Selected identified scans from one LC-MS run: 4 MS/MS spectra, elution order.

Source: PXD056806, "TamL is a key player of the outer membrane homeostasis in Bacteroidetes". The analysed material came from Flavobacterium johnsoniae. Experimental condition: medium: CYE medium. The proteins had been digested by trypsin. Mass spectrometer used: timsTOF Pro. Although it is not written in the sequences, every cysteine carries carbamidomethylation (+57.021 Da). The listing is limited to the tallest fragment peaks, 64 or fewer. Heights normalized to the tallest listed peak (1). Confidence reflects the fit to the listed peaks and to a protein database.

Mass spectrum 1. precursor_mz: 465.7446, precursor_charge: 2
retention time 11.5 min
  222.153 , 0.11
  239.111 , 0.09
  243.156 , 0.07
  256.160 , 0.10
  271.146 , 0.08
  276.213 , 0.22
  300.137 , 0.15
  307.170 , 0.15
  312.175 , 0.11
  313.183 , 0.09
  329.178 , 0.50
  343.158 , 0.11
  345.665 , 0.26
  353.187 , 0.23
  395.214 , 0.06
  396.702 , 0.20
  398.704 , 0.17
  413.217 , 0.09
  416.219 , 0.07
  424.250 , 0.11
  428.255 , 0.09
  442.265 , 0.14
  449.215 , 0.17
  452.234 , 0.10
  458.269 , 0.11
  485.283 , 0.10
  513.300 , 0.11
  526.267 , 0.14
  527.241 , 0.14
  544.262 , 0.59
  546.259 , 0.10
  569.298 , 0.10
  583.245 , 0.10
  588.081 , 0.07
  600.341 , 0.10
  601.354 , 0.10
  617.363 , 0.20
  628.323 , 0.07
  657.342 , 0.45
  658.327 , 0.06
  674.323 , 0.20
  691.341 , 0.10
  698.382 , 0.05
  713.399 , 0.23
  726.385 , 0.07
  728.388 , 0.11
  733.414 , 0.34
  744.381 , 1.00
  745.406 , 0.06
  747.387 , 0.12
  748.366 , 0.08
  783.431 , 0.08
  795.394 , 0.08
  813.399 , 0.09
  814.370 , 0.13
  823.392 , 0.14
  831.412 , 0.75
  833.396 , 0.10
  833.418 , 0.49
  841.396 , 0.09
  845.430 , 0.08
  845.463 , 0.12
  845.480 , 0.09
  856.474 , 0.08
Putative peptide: VSSLMTHR
Match confidence: 99%
Alternatives: nothing close
PTMs: none
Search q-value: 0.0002
Identified fragments:
  222.153 , 0.11 (unassigned)
  239.111 , 0.09 (unassigned)
  243.156 , 0.07 (unassigned)
  256.160 , 0.10 (unassigned)
  271.146 , 0.08 (unassigned)
  276.213 , 0.22 (unassigned)
  300.137 , 0.15 (unassigned)
  307.170 , 0.15 (unassigned)
  312.175 , 0.11 (y2)
  313.183 , 0.09 (unassigned)
  329.178 , 0.50 (y5^2)
  343.158 , 0.11 (unassigned)
  345.665 , 0.26 (unassigned)
  353.187 , 0.23 (unassigned)
  395.214 , 0.06 (y3-H2O)
  396.702 , 0.20 (unassigned)
  398.704 , 0.17 (unassigned)
  413.217 , 0.09 (unassigned)
  416.219 , 0.07 (y7^2)
  424.250 , 0.11 (unassigned)
  428.255 , 0.09 (unassigned)
  442.265 , 0.14 (unassigned)
  449.215 , 0.17 (unassigned)
  452.234 , 0.10 (unassigned)
  458.269 , 0.11 (unassigned)
  485.283 , 0.10 (unassigned)
  513.300 , 0.11 (unassigned)
  526.267 , 0.14 (unassigned)
  527.241 , 0.14 (y4-NH3)
  544.262 , 0.59 (y4)
  546.259 , 0.10 (unassigned)
  569.298 , 0.10 (unassigned)
  583.245 , 0.10 (unassigned)
  588.081 , 0.07 (unassigned)
  600.341 , 0.10 (unassigned)
  601.354 , 0.10 (unassigned)
  617.363 , 0.20 (unassigned)
  628.323 , 0.07 (unassigned)
  657.342 , 0.45 (y5)
  658.327 , 0.06 (unassigned)
  674.323 , 0.20 (unassigned)
  691.341 , 0.10 (unassigned)
  698.382 , 0.05 (unassigned)
  713.399 , 0.23 (unassigned)
  726.385 , 0.07 (y6-H2O)
  728.388 , 0.11 (unassigned)
  733.414 , 0.34 (unassigned)
  744.381 , 1.00 (y6)
  745.406 , 0.06 (unassigned)
  747.387 , 0.12 (unassigned)
  748.366 , 0.08 (unassigned)
  783.431 , 0.08 (unassigned)
  795.394 , 0.08 (unassigned)
  813.399 , 0.09 (y7-H2O)
  814.370 , 0.13 (unassigned)
  823.392 , 0.14 (unassigned)
  831.412 , 0.75 (y7)
  833.396 , 0.10 (unassigned)
  833.418 , 0.49 (unassigned)
  841.396 , 0.09 (unassigned)
  845.430 , 0.08 (unassigned)
  845.463 , 0.12 (unassigned)
  845.480 , 0.09 (unassigned)
  856.474 , 0.08 (unassigned)

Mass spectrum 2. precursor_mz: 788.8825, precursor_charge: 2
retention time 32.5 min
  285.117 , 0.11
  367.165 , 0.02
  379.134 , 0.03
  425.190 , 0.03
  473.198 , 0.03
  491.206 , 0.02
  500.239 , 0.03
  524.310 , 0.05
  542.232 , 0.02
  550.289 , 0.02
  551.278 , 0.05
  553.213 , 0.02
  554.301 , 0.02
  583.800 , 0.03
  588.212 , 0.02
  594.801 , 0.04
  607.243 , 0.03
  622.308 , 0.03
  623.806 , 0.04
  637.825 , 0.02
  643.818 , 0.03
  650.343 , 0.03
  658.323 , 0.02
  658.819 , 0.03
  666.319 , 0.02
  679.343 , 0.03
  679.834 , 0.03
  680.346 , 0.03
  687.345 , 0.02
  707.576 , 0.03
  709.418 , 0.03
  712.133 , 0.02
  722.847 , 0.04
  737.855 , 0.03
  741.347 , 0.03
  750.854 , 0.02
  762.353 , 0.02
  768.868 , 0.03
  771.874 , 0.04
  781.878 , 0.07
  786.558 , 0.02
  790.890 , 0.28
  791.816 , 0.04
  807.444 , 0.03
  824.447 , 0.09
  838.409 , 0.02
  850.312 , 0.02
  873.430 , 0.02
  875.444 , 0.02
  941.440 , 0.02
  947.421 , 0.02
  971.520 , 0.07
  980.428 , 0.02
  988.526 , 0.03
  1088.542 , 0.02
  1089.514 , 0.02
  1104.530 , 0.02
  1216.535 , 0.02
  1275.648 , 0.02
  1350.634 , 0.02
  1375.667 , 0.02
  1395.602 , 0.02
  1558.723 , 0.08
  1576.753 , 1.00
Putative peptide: NSTSTDFDGKYTLK
Match confidence: 99%
Alternatives: nothing close
PTMs: none
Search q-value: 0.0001
Protein's organism: Flavobacterium johnsoniae
Identified fragments:
  285.117 , 0.11 (b3-H2O)
  367.165 , 0.02 (unassigned)
  379.134 , 0.03 (unassigned)
  425.190 , 0.03 (unassigned)
  473.198 , 0.03 (b5-H2O)
  491.206 , 0.02 (b5)
  500.239 , 0.03 (unassigned)
  524.310 , 0.05 (y4)
  542.232 , 0.02 (unassigned)
  550.289 , 0.02 (unassigned)
  551.278 , 0.05 (unassigned)
  553.213 , 0.02 (unassigned)
  554.301 , 0.02 (unassigned)
  583.800 , 0.03 (unassigned)
  588.212 , 0.02 (unassigned)
  594.801 , 0.04 (unassigned)
  607.243 , 0.03 (unassigned)
  622.308 , 0.03 (unassigned)
  623.806 , 0.04 (unassigned)
  637.825 , 0.02 (y11^2)
  643.818 , 0.03 (unassigned)
  650.343 , 0.03 (unassigned)
  658.323 , 0.02 (unassigned)
  658.819 , 0.03 (unassigned)
  666.319 , 0.02 (unassigned)
  679.343 , 0.03 (y12-H2O^2)
  679.834 , 0.03 (y12-NH3^2)
  680.346 , 0.03 (unassigned)
  687.345 , 0.02 (unassigned)
  707.576 , 0.03 (unassigned)
  709.418 , 0.03 (y6)
  712.133 , 0.02 (unassigned)
  722.847 , 0.04 (y13-H2O^2)
  737.855 , 0.03 (unassigned)
  741.347 , 0.03 (unassigned)
  750.854 , 0.02 (unassigned)
  762.353 , 0.02 (unassigned)
  768.868 , 0.03 (unassigned)
  771.874 , 0.04 (unassigned)
  781.878 , 0.07 (unassigned)
  786.558 , 0.02 (unassigned)
  790.890 , 0.28 (unassigned)
  791.816 , 0.04 (unassigned)
  807.444 , 0.03 (unassigned)
  824.447 , 0.09 (y7)
  838.409 , 0.02 (unassigned)
  850.312 , 0.02 (b8-H2O)
  873.430 , 0.02 (unassigned)
  875.444 , 0.02 (unassigned)
  941.440 , 0.02 (unassigned)
  947.421 , 0.02 (unassigned)
  971.520 , 0.07 (y8)
  980.428 , 0.02 (unassigned)
  988.526 , 0.03 (unassigned)
  1088.542 , 0.02 (unassigned)
  1089.514 , 0.02 (unassigned)
  1104.530 , 0.02 (unassigned)
  1216.535 , 0.02 (b11)
  1275.648 , 0.02 (unassigned)
  1350.634 , 0.02 (unassigned)
  1375.667 , 0.02 (y12)
  1395.602 , 0.02 (unassigned)
  1558.723 , 0.08 (unassigned)
  1576.753 , 1.00 (prec)

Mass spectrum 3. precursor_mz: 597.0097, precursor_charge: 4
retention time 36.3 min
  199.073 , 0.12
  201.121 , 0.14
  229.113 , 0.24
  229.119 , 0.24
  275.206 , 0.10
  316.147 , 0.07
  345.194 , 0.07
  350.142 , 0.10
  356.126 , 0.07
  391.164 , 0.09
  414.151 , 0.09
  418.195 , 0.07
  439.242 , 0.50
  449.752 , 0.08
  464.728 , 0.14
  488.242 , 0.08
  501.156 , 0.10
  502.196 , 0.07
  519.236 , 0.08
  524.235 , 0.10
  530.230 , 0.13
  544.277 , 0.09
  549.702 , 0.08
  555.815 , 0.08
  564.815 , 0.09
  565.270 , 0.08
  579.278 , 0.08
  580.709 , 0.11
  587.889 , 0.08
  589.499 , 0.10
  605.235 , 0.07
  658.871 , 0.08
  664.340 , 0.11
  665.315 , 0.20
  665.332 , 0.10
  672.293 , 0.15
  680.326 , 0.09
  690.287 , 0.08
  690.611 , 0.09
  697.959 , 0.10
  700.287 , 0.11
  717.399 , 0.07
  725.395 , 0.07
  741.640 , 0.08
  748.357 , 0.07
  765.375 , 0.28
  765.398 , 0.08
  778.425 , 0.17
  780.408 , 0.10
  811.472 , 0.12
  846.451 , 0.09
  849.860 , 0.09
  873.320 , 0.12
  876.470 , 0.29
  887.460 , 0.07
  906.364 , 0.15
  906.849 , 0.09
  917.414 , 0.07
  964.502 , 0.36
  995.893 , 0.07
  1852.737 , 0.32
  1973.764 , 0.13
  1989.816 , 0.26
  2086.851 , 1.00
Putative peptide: NAIPHCDSFEDNGYTKEEMK
Match confidence: 90%
Alternatives: nothing close
PTMs: only the fixed ones
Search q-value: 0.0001
Protein's organism: Flavobacterium johnsoniae
Identified fragments:
  199.073 , 0.12 (unassigned)
  201.121 , 0.14 (unassigned)
  229.113 , 0.24 (unassigned)
  229.119 , 0.24 (unassigned)
  275.206 , 0.10 (unassigned)
  316.147 , 0.07 (unassigned)
  345.194 , 0.07 (unassigned)
  350.142 , 0.10 (unassigned)
  356.126 , 0.07 (unassigned)
  391.164 , 0.09 (unassigned)
  414.151 , 0.09 (unassigned)
  418.195 , 0.07 (unassigned)
  439.242 , 0.50 (unassigned)
  449.752 , 0.08 (unassigned)
  464.728 , 0.14 (y7^2)
  488.242 , 0.08 (unassigned)
  501.156 , 0.10 (unassigned)
  502.196 , 0.07 (unassigned)
  519.236 , 0.08 (unassigned)
  524.235 , 0.10 (unassigned)
  530.230 , 0.13 (unassigned)
  544.277 , 0.09 (unassigned)
  549.702 , 0.08 (unassigned)
  555.815 , 0.08 (unassigned)
  564.815 , 0.09 (unassigned)
  565.270 , 0.08 (unassigned)
  579.278 , 0.08 (unassigned)
  580.709 , 0.11 (unassigned)
  587.889 , 0.08 (unassigned)
  589.499 , 0.10 (unassigned)
  605.235 , 0.07 (unassigned)
  658.871 , 0.08 (unassigned)
  664.340 , 0.11 (y5)
  665.315 , 0.20 (unassigned)
  665.332 , 0.10 (unassigned)
  672.293 , 0.15 (y11^2)
  680.326 , 0.09 (unassigned)
  690.287 , 0.08 (unassigned)
  690.611 , 0.09 (unassigned)
  697.959 , 0.10 (unassigned)
  700.287 , 0.11 (unassigned)
  717.399 , 0.07 (unassigned)
  725.395 , 0.07 (unassigned)
  741.640 , 0.08 (unassigned)
  748.357 , 0.07 (y6-NH3)
  765.375 , 0.28 (y6)
  765.398 , 0.08 (unassigned)
  778.425 , 0.17 (unassigned)
  780.408 , 0.10 (unassigned)
  811.472 , 0.12 (unassigned)
  846.451 , 0.09 (unassigned)
  849.860 , 0.09 (unassigned)
  873.320 , 0.12 (unassigned)
  876.470 , 0.29 (unassigned)
  887.460 , 0.07 (unassigned)
  906.364 , 0.15 (unassigned)
  906.849 , 0.09 (unassigned)
  917.414 , 0.07 (unassigned)
  964.502 , 0.36 (unassigned)
  995.893 , 0.07 (unassigned)
  1852.737 , 0.32 (y15)
  1973.764 , 0.13 (unassigned)
  1989.816 , 0.26 (y16)
  2086.851 , 1.00 (y17)

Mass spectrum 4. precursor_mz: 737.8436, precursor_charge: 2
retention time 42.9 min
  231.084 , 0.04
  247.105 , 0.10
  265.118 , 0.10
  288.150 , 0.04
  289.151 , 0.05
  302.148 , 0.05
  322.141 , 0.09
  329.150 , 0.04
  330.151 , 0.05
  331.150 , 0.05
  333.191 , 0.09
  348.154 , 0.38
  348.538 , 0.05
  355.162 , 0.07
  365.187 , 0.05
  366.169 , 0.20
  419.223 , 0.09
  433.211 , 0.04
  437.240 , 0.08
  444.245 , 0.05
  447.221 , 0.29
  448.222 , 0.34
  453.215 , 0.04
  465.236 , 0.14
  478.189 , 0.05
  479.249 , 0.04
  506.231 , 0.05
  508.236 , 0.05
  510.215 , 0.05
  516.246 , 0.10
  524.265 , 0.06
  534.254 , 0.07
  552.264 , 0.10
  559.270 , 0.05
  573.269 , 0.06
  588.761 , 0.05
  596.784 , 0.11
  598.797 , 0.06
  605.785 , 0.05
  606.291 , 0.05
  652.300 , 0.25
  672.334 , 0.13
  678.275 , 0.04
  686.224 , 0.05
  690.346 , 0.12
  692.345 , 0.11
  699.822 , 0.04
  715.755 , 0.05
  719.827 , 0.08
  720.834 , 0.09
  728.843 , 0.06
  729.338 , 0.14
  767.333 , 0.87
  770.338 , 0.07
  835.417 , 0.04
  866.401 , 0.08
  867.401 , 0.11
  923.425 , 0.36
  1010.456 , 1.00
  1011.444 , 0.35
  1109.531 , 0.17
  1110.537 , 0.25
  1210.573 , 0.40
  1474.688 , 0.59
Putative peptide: YTTVSGVDGFDGTR
Match confidence: 99%
Alternatives: nothing close
PTMs: none
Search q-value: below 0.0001
Protein's organism: Flavobacterium johnsoniae
Identified fragments:
  231.084 , 0.04 (unassigned)
  247.105 , 0.10 (b2-H2O)
  265.118 , 0.10 (b2)
  288.150 , 0.04 (unassigned)
  289.151 , 0.05 (unassigned)
  302.148 , 0.05 (unassigned)
  322.141 , 0.09 (unassigned)
  329.150 , 0.04 (unassigned)
  330.151 , 0.05 (unassigned)
  331.150 , 0.05 (unassigned)
  333.191 , 0.09 (y3)
  348.154 , 0.38 (b3-H2O)
  348.538 , 0.05 (unassigned)
  355.162 , 0.07 (unassigned)
  365.187 , 0.05 (unassigned)
  366.169 , 0.20 (b3)
  419.223 , 0.09 (unassigned)
  433.211 , 0.04 (unassigned)
  437.240 , 0.08 (a4)
  444.245 , 0.05 (unassigned)
  447.221 , 0.29 (b4-H2O)
  448.222 , 0.34 (y4)
  453.215 , 0.04 (y9-H2O^2)
  465.236 , 0.14 (b4)
  478.189 , 0.05 (unassigned)
  479.249 , 0.04 (unassigned)
  506.231 , 0.05 (unassigned)
  508.236 , 0.05 (unassigned)
  510.215 , 0.05 (unassigned)
  516.246 , 0.10 (unassigned)
  524.265 , 0.06 (unassigned)
  534.254 , 0.07 (b5-H2O)
  552.264 , 0.10 (b5)
  559.270 , 0.05 (unassigned)
  573.269 , 0.06 (unassigned)
  588.761 , 0.05 (unassigned)
  596.784 , 0.11 (y12-H2O^2)
  598.797 , 0.06 (unassigned)
  605.785 , 0.05 (y12^2)
  606.291 , 0.05 (y12^2+i)
  652.300 , 0.25 (y6)
  672.334 , 0.13 (unassigned)
  678.275 , 0.04 (unassigned)
  686.224 , 0.05 (unassigned)
  690.346 , 0.12 (b7-H2O)
  692.345 , 0.11 (unassigned)
  699.822 , 0.04 (unassigned)
  715.755 , 0.05 (unassigned)
  719.827 , 0.08 (unassigned)
  720.834 , 0.09 (unassigned)
  728.843 , 0.06 (prec-H2O^2)
  729.338 , 0.14 (prec-NH3^2)
  767.333 , 0.87 (y7)
  770.338 , 0.07 (unassigned)
  835.417 , 0.04 (unassigned)
  866.401 , 0.08 (y8)
  867.401 , 0.11 (unassigned)
  923.425 , 0.36 (y9)
  1010.456 , 1.00 (y10)
  1011.444 , 0.35 (unassigned)
  1109.531 , 0.17 (y11)
  1110.537 , 0.25 (unassigned)
  1210.573 , 0.40 (y12)
  1474.688 , 0.59 (prec)